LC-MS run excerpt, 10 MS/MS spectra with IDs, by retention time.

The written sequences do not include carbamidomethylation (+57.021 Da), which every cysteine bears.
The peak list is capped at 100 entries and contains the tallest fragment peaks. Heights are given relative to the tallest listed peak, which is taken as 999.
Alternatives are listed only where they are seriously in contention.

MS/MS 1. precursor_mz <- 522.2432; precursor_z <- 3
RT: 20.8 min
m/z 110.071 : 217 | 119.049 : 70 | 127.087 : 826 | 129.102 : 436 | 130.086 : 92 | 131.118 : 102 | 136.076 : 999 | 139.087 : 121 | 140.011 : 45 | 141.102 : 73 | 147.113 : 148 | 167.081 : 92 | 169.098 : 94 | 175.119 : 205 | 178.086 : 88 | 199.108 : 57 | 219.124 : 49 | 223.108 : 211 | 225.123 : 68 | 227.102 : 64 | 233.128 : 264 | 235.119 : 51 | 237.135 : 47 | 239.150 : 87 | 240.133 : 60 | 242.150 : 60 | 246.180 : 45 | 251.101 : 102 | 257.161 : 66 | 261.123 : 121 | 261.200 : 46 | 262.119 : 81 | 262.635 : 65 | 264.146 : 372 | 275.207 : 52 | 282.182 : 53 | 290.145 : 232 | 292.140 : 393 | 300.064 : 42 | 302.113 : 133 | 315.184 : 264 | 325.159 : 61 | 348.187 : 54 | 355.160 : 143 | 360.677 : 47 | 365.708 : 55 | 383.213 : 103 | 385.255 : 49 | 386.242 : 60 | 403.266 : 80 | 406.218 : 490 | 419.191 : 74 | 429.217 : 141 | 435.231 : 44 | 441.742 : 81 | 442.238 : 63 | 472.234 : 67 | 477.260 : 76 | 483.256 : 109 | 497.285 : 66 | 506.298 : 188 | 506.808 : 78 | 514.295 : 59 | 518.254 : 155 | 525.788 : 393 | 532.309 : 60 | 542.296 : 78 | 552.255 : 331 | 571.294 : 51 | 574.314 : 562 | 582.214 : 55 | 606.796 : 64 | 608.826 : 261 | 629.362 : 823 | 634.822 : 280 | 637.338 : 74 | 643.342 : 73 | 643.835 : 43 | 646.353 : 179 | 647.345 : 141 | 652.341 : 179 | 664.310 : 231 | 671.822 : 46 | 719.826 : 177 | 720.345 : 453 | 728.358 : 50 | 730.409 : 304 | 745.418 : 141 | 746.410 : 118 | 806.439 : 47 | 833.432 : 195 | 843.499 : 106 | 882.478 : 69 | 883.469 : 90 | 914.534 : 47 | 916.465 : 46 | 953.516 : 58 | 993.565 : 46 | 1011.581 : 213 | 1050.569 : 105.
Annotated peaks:
m/z 110.071: imm. H
m/z 136.076: imm. Y
m/z 175.119: y1
m/z 223.108: a2
m/z 251.101: b2
m/z 290.145: y2
m/z 383.213: y10³⁺
m/z 419.191: y3
m/z 441.742: y7²⁺
m/z 477.260: y8²⁺
m/z 518.254: y4
m/z 525.788: y9²⁺
m/z 574.314: y10²⁺
m/z 608.826: y11-H3PO4²⁺
m/z 646.353: y5
m/z 652.341: y12-H3PO4²⁺
m/z 745.418: y6
m/z 882.478: y7
m/z 953.516: y8
m/z 1050.569: y9
Rank 1: YSS[Phospho]PPAHVKVEDR - 0.99

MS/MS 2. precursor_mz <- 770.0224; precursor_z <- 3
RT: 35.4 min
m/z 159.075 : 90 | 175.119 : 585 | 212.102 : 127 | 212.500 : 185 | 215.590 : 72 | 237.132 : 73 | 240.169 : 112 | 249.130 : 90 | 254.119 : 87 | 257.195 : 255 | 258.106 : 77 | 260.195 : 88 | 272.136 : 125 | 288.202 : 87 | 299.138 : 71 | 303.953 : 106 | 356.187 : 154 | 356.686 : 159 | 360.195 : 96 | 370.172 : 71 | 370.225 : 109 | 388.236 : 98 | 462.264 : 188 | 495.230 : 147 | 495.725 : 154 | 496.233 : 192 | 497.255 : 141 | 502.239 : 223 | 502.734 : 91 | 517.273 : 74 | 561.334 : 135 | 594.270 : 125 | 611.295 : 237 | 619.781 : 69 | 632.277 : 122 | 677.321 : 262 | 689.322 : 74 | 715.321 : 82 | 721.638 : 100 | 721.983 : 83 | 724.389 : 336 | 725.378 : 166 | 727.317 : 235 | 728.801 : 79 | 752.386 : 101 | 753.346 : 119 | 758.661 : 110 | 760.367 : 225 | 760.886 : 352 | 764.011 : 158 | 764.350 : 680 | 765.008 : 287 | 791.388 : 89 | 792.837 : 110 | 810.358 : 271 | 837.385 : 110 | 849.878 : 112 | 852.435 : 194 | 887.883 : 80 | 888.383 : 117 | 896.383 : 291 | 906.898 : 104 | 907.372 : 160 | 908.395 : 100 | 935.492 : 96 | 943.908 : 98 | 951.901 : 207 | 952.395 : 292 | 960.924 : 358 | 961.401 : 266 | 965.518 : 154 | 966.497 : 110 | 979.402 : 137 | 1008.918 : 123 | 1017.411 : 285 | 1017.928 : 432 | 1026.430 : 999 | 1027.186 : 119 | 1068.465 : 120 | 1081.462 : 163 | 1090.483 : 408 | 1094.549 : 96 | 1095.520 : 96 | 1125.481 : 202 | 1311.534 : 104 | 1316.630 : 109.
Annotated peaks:
m/z 175.119: y1
m/z 240.169: b2-NH3
m/z 249.130: y4²⁺
m/z 257.195: b2
m/z 272.136: y2-NH3
m/z 356.187: int. QLN
m/z 360.195: y3
m/z 370.225: b3-H2O
m/z 388.236: b3
m/z 497.255: y4
m/z 517.273: b4
m/z 594.270: y5-NH3
m/z 611.295: y5
m/z 632.277: y10²⁺
m/z 689.322: b6
m/z 727.317: y18³⁺
m/z 728.801: b12²⁺
m/z 764.011: precursor-H2O³⁺
m/z 792.837: b13²⁺
m/z 810.358: y13²⁺
m/z 852.435: y7
m/z 896.383: y15²⁺
m/z 951.901: y16-H2O²⁺
m/z 952.395: y16-NH3²⁺
m/z 965.518: y8
m/z 1017.411: y17-H2O²⁺
m/z 1026.430: y17²⁺
m/z 1081.462: y18-H2O²⁺
m/z 1090.483: y18²⁺
Rank 1: KKMEGDLNEMEIQLNHANR with a calcium ion in place of two protons (+37.947 Da); the site is not settled - 0.90

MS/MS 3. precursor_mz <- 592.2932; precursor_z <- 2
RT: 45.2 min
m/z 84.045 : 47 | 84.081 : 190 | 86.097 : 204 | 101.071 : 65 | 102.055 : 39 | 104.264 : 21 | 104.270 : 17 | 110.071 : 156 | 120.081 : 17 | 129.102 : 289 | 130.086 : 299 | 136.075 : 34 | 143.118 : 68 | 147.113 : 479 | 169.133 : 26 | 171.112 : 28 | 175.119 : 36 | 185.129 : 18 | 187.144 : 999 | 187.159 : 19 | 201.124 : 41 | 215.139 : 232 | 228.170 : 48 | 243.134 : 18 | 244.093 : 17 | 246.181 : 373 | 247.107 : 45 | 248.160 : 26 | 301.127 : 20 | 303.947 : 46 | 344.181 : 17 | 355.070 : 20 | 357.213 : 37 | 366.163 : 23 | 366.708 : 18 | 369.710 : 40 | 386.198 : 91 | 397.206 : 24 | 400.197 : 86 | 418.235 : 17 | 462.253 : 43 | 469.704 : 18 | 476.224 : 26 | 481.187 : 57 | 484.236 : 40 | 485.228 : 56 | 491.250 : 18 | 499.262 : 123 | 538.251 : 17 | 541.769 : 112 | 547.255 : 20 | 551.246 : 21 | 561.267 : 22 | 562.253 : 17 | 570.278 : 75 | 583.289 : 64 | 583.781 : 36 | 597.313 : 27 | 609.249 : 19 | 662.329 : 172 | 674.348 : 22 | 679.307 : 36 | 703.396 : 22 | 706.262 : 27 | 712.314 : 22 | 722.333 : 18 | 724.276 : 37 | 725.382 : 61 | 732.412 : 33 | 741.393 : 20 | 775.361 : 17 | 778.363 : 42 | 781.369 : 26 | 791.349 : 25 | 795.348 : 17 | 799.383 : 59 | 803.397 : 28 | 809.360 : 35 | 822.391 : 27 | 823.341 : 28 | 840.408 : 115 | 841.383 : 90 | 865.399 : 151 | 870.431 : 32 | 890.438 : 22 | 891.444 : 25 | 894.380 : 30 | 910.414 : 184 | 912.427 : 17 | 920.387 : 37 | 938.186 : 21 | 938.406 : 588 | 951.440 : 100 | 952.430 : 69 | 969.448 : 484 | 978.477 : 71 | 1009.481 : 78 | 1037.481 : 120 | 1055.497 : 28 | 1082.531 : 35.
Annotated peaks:
m/z 84.045: imm. E-H2O
m/z 84.081: imm. K-NH3
m/z 86.097: imm. L/I
m/z 101.071: imm. Q
m/z 102.055: imm. E
m/z 129.102: y1-H2O
m/z 130.086: y1-NH3
m/z 147.113: y1
m/z 187.144: a2
m/z 201.124: int. LS
m/z 215.139: b2
m/z 228.170: y2-H2O
m/z 243.134: int. LE
m/z 246.181: y2
m/z 344.181: b3
m/z 357.213: y3-H2O
m/z 462.253: y4
m/z 476.224: y8-H2O²⁺
m/z 481.187: b4
m/z 485.228: y8²⁺
m/z 541.769: y9²⁺
m/z 583.289: precursor-H2O²⁺
m/z 583.781: precursor-NH3²⁺
m/z 609.249: b5
m/z 703.396: y6
m/z 722.333: b6
m/z 781.369: a7
m/z 791.349: b7-H2O
m/z 809.360: b7
m/z 822.391: y7-H2O
m/z 840.408: y7
m/z 910.414: a8
m/z 920.387: b8-H2O
m/z 938.406: b8
m/z 951.440: y8-H2O
m/z 952.430: y8-NH3
m/z 969.448: y8
m/z 1009.481: a9
m/z 1037.481: b9
m/z 1082.531: y9
Rank 1: TLEDQLSEVK and a sodium ion in place of a proton (+21.982 Da), position not fixed by the fragments - 0.90

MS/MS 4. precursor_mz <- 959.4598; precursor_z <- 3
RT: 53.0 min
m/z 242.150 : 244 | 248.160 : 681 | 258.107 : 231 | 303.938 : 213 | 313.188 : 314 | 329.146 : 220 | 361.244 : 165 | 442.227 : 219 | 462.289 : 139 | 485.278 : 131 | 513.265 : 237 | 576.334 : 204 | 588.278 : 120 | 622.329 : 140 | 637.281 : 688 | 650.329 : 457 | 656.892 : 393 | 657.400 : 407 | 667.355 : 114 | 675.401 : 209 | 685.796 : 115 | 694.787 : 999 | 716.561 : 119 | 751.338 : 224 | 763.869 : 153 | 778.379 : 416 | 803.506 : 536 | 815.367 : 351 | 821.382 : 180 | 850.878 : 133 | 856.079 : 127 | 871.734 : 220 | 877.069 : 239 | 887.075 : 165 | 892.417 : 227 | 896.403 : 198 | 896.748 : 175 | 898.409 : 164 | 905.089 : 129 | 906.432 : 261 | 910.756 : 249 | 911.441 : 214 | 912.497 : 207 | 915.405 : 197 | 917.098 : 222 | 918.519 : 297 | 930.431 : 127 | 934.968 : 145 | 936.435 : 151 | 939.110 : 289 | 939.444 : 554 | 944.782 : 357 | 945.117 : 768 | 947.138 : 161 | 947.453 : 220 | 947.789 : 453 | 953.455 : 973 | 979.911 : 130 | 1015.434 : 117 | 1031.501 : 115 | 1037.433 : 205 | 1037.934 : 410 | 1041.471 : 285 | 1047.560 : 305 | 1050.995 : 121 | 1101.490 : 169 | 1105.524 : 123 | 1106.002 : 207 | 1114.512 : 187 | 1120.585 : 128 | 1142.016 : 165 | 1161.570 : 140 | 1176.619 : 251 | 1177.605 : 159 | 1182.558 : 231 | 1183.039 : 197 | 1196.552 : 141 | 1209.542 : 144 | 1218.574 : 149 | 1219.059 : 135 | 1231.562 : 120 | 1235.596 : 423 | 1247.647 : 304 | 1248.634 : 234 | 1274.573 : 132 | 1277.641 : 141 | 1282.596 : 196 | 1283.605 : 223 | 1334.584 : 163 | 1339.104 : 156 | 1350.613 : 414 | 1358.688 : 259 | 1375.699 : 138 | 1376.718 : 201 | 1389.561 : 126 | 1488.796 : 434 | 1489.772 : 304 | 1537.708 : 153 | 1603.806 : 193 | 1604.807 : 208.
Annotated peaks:
m/z 242.150: int. LQ
m/z 248.160: y2
m/z 258.107: int. QE
m/z 313.188: b3
m/z 329.146: int. QEA
m/z 361.244: y3
m/z 442.227: b4
m/z 462.289: y4
m/z 513.265: b5
m/z 576.334: y5
m/z 622.329: a6
m/z 637.281: b11²⁺
m/z 650.329: b6
m/z 657.400: y6-H2O
m/z 675.401: y6
m/z 685.796: b12-H2O²⁺
m/z 694.787: b12²⁺
m/z 751.338: b13²⁺
m/z 778.379: b7
m/z 803.506: y7
m/z 815.367: b14²⁺
m/z 850.878: b15²⁺
m/z 906.432: b8
m/z 915.405: b16²⁺
m/z 918.519: y8
m/z 953.455: precursor-H2O³⁺
m/z 979.911: b17²⁺
m/z 1037.433: b18²⁺
m/z 1037.934: b18²⁺+i
m/z 1041.471: y18-NH3²⁺
m/z 1047.560: y9
m/z 1101.490: b19²⁺
m/z 1105.524: y19-NH3²⁺
m/z 1120.585: b10
m/z 1142.016: b20-H2O²⁺
m/z 1176.619: y10
m/z 1182.558: y20²⁺
m/z 1209.542: y21-NH3²⁺
m/z 1247.647: y11
m/z 1282.596: y22²⁺
m/z 1358.688: y12-NH3
m/z 1375.699: y12
m/z 1488.796: y13
m/z 1603.806: y14
m/z 1604.807: y14+i
Rank 1: ALQEAHQQTLDDLQAEEDKVNTLTK plus a potassium ion in place of a proton (+37.956 Da), site not determined - 0.90

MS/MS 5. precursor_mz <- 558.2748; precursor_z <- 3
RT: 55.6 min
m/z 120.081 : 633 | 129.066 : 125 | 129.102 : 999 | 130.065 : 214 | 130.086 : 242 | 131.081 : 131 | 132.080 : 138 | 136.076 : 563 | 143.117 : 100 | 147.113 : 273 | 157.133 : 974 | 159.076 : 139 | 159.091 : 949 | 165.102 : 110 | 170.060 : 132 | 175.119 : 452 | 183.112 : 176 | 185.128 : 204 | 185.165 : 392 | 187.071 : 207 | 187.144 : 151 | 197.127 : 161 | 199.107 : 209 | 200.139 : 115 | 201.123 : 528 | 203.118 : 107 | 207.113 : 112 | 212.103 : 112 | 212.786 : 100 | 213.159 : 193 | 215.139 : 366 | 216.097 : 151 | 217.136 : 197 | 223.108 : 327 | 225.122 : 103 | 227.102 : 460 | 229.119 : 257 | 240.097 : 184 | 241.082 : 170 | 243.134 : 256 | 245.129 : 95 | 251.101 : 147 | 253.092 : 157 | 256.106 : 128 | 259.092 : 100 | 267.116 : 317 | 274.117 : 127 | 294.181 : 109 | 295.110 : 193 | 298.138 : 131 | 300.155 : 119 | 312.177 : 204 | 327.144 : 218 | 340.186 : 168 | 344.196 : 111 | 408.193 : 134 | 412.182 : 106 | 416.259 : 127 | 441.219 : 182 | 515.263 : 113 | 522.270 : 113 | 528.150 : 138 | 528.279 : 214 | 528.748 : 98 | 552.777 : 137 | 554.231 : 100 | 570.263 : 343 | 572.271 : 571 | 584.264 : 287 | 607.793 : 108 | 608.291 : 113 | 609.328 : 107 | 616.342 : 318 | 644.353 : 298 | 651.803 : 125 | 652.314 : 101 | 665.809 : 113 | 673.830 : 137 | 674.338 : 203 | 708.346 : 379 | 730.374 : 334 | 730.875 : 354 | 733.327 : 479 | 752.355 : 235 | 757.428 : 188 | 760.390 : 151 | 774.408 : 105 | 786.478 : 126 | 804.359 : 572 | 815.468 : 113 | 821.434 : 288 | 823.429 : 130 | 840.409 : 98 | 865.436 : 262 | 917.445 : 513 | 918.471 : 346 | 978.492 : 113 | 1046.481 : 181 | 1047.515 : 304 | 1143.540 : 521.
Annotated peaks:
m/z 136.076: imm. Y
m/z 157.133: a2
m/z 159.091: imm. W
m/z 175.119: y1
m/z 185.128: b2
m/z 298.138: int. APE
m/z 312.177: y2
m/z 340.186: int. PEL
m/z 441.219: y3
m/z 570.263: y4
m/z 572.271: y9²⁺
m/z 607.793: y10²⁺
m/z 608.291: y10²⁺+i
m/z 733.327: y5
m/z 804.359: y6
m/z 917.445: y7
m/z 1046.481: y8
m/z 1143.540: y9
Rank 1: AIWSAPELAYEEHR picked at isotope +1 - 0.99

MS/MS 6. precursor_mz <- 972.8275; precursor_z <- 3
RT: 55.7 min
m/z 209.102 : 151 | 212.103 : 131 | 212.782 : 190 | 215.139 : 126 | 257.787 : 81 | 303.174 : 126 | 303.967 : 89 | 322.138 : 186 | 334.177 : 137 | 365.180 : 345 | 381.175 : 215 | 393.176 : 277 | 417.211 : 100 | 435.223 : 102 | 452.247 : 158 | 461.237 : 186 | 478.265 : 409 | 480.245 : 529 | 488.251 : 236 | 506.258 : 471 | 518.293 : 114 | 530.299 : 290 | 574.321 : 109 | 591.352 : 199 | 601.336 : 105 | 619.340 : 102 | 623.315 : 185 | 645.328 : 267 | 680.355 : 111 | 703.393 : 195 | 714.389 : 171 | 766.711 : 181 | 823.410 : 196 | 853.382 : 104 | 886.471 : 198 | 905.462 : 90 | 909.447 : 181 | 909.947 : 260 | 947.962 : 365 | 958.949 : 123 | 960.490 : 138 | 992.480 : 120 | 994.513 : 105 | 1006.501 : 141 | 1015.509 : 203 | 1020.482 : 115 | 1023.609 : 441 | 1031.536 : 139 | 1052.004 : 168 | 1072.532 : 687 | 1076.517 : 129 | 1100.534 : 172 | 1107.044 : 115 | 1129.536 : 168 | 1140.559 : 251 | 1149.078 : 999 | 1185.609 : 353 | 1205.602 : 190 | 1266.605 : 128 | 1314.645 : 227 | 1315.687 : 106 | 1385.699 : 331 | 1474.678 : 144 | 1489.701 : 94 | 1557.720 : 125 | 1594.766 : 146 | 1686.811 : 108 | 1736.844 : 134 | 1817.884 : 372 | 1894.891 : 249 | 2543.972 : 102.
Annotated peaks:
m/z 212.103: b3-H2O
m/z 322.138: int. TGY
m/z 334.177: int. GYI
m/z 365.180: a4
m/z 381.175: int. PPDA
m/z 393.176: b4
m/z 435.223: int. TGYI
m/z 478.265: a5
m/z 480.245: int. PPDAV
m/z 488.251: b5-H2O
m/z 506.258: b5
m/z 601.336: b6-H2O
m/z 619.340: b6
m/z 703.393: y6
m/z 905.462: y8
m/z 909.447: y16²⁺
m/z 909.947: y16²⁺+i
m/z 992.480: y9
m/z 994.513: y18²⁺
m/z 1052.004: y19²⁺
m/z 1100.534: y20²⁺
m/z 1107.044: b21²⁺
m/z 1129.536: y10
m/z 1140.559: y21-NH3²⁺
m/z 1149.078: y21²⁺
m/z 1205.602: y22²⁺
m/z 1266.605: y11
m/z 1474.678: y13
m/z 1817.884: y16
Rank 1: ATGYILPPDAVPFVHAHHSSDVQSELK picked at isotope +1 - 0.99

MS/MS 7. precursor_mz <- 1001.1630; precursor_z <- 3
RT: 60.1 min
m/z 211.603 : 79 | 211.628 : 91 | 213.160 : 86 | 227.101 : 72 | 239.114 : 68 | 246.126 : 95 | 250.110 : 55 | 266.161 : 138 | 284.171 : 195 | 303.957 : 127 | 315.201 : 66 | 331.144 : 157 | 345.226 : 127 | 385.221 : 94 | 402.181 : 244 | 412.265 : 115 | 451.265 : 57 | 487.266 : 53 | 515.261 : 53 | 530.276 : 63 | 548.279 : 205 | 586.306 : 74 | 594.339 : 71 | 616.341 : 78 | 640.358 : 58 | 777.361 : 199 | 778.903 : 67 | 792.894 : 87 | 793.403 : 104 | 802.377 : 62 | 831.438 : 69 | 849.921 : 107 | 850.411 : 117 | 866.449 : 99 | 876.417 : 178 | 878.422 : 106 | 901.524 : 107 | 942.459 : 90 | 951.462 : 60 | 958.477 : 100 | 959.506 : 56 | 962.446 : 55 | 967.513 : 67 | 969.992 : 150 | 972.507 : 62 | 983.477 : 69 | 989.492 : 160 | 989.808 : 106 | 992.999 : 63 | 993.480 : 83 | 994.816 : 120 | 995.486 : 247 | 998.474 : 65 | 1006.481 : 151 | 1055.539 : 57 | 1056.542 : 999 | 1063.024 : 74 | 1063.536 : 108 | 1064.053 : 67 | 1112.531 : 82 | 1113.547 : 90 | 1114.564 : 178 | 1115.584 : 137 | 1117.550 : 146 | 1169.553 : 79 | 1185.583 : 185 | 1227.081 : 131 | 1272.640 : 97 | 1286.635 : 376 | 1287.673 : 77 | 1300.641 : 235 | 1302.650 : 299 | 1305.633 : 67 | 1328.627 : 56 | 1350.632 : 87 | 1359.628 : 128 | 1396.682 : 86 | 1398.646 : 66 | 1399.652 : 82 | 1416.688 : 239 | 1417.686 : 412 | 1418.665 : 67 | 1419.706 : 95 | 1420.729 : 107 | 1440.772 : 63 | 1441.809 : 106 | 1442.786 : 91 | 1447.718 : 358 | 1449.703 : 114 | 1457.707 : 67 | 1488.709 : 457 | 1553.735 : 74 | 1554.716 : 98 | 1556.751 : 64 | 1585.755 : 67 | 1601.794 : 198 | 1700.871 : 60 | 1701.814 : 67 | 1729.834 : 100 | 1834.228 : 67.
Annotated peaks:
m/z 266.161: y2-H2O
m/z 284.171: y2
m/z 385.221: y3
m/z 412.265: b4
m/z 530.276: y4-H2O
m/z 548.279: y4
m/z 640.358: b6
m/z 777.361: y6
m/z 792.894: b13²⁺
m/z 849.921: b14²⁺
m/z 866.449: b8
m/z 876.417: y7
m/z 878.422: b15²⁺
m/z 942.459: b16²⁺
m/z 967.513: b9
m/z 989.492: y8
m/z 994.816: precursor-H2O³⁺
m/z 1006.481: b17²⁺
m/z 1063.024: b18²⁺
m/z 1114.564: b10
m/z 1117.550: y9
m/z 1227.081: b21²⁺
m/z 1300.641: b11
m/z 1302.650: y11
m/z 1350.632: b23-NH3²⁺
m/z 1399.652: y12-NH3
m/z 1416.688: y12
m/z 1417.686: y12+i
m/z 1418.665: b24-H2O²⁺
m/z 1447.718: b12
m/z 1553.735: y13
Rank 1: VVGRPMPETFWFHNGQQIVNDYTHK picked at isotope +1 - 0.99

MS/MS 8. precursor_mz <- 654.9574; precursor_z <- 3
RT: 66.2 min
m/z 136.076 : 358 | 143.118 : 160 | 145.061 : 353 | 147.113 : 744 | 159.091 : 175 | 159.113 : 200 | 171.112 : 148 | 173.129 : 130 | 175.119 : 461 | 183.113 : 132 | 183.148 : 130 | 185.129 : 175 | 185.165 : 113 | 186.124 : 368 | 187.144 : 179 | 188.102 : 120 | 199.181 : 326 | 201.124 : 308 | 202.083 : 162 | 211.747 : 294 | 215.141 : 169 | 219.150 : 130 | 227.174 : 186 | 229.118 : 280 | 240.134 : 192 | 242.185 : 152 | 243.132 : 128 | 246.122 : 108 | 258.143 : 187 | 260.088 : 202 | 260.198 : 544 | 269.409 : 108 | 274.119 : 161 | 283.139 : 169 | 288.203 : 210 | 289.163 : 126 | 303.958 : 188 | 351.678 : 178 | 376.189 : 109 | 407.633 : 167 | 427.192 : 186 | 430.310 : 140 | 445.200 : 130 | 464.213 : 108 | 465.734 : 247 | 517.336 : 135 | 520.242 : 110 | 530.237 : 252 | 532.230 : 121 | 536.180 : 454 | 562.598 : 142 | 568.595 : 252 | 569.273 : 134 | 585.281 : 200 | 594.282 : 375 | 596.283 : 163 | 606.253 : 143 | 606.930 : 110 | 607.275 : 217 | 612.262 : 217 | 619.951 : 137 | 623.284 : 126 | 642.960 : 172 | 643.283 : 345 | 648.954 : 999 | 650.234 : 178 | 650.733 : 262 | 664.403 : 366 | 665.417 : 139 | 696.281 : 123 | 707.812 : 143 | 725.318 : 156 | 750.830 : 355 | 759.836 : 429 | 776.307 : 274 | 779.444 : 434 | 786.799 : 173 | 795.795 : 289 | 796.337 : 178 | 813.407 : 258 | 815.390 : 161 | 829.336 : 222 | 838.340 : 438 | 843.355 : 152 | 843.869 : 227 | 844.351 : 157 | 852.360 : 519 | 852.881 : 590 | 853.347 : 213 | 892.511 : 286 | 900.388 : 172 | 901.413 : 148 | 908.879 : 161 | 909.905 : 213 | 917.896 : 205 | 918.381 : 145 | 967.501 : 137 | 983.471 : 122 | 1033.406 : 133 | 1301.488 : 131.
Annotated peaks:
m/z 145.061: b2
m/z 147.113: y1
m/z 187.144: y3²⁺
m/z 240.134: int. SGL-H2O
m/z 242.185: y2-H2O
m/z 258.143: int. SGL
m/z 260.088: b3
m/z 260.198: y2
m/z 376.189: int. LDF
m/z 427.192: b5-H2O
m/z 445.200: b5
m/z 517.336: y5
m/z 532.230: b6
m/z 536.180: b11²⁺
m/z 568.595: y16³⁺
m/z 585.281: y11-H2O²⁺
m/z 594.282: y11²⁺
m/z 643.283: y12-NH3²⁺
m/z 648.954: precursor-H2O³⁺
m/z 650.234: b13²⁺
m/z 650.733: b13²⁺+i
m/z 664.403: y6
m/z 707.812: y13-NH3²⁺
m/z 750.830: y14-H2O²⁺
m/z 759.836: y14²⁺
m/z 776.307: b8
m/z 786.799: b16-H2O²⁺
m/z 795.795: b16²⁺
m/z 829.336: b9-H2O
m/z 892.511: y8
m/z 908.879: b18²⁺
m/z 909.905: y17²⁺
Rank 1: SGDGKSEDAGELDFSGLLK and a calcium ion in place of two protons (+37.947 Da), position not fixed by the fragments - 0.90

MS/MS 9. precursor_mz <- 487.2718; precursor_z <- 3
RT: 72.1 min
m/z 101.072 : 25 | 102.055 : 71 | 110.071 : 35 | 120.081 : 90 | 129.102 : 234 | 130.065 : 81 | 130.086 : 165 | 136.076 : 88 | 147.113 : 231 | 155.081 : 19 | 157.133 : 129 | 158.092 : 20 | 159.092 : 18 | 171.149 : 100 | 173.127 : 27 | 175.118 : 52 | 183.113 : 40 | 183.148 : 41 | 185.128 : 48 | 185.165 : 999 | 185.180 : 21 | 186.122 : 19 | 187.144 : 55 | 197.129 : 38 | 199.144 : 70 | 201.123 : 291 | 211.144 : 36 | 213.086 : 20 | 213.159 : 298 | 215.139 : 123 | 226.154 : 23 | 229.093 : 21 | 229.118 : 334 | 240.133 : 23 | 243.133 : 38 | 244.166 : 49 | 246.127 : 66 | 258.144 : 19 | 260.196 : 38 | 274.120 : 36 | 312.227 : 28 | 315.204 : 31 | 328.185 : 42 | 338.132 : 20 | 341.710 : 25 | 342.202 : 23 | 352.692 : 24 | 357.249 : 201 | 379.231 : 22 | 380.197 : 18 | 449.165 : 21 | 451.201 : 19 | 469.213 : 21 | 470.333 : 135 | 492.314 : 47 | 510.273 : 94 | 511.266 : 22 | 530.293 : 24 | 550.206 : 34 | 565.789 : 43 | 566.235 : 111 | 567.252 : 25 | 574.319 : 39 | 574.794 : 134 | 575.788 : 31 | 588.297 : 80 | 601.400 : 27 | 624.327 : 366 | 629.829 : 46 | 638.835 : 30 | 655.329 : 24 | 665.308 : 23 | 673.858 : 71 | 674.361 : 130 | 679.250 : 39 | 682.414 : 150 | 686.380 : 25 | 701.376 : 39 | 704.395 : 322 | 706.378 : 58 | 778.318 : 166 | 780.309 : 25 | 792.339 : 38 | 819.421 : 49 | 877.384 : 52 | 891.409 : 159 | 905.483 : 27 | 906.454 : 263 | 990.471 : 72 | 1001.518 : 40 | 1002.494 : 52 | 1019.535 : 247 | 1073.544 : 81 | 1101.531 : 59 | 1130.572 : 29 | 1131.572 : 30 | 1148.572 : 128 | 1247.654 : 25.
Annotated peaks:
m/z 102.055: imm. E
m/z 129.102: y1-H2O
m/z 130.086: y1-NH3
m/z 147.113: y1
m/z 171.149: int. VV-CO
m/z 173.127: int. IS-CO
m/z 183.113: int. IS-H2O
m/z 183.148: int. LP-CO
m/z 185.165: a2
m/z 199.144: int. VV
m/z 201.123: int. IS
m/z 211.144: int. LP
m/z 213.086: int. PD
m/z 213.159: b2
m/z 215.139: int. EI-CO
m/z 229.118: int. VE
m/z 243.133: int. EI
m/z 260.196: y2
m/z 312.227: b3
m/z 328.185: int. VVE
m/z 338.132: int. ISD[Cation:Na]
m/z 341.710: y6²⁺
m/z 342.202: int. VEI
m/z 357.249: y3
m/z 470.333: y4
m/z 510.273: y9²⁺
m/z 565.789: y10-H2O²⁺
m/z 574.794: y10²⁺
m/z 624.327: y11²⁺
m/z 673.858: y12²⁺
m/z 682.414: y6
m/z 819.421: y7
m/z 906.454: y8
m/z 990.471: b9
m/z 1001.518: y9-H2O
m/z 1019.535: y9
m/z 1130.572: y10-H2O
m/z 1131.572: y10-H2O+i
m/z 1148.572: y10
m/z 1247.654: y11
Rank 1: LVVEISDPDLPLK, carrying a sodium ion in place of a proton (+21.982 Da) at an undetermined site - 0.90

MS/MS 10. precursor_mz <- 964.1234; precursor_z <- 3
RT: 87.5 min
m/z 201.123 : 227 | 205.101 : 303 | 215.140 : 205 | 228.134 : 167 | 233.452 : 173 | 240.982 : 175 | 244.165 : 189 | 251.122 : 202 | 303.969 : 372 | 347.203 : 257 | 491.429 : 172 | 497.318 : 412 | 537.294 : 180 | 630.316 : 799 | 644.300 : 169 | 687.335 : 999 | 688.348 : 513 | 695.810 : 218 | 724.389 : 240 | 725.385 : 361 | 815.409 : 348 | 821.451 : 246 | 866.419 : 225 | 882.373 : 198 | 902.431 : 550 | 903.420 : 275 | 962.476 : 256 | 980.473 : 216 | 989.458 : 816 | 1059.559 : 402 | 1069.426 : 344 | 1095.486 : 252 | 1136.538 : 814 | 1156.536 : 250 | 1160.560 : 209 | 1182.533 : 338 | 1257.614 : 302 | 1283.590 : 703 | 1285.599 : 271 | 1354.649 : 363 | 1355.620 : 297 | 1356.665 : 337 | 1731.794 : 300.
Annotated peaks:
m/z 201.123: int. SL
m/z 205.101: a2
m/z 215.140: int. TL
m/z 347.203: y3
m/z 630.316: y6
m/z 644.300: b6-H2O
m/z 687.335: y7
m/z 815.409: y8
m/z 902.431: y9
m/z 989.458: y10
m/z 1136.538: y11
m/z 1283.590: y12
m/z 1354.649: y13
Rank 1: TMTQSLVTLAEDNMAFFSSQGPGETAR picked at isotope +1 - 0.85

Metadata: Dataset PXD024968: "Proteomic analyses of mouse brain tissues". Sampled organism(s): Mus musculus. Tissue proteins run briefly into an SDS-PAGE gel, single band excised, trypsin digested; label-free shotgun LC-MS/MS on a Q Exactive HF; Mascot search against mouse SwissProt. The proteins had been digested by trypsin. The mass spectrometer used was Q Exactive HF, with HCD as the fragmentation method.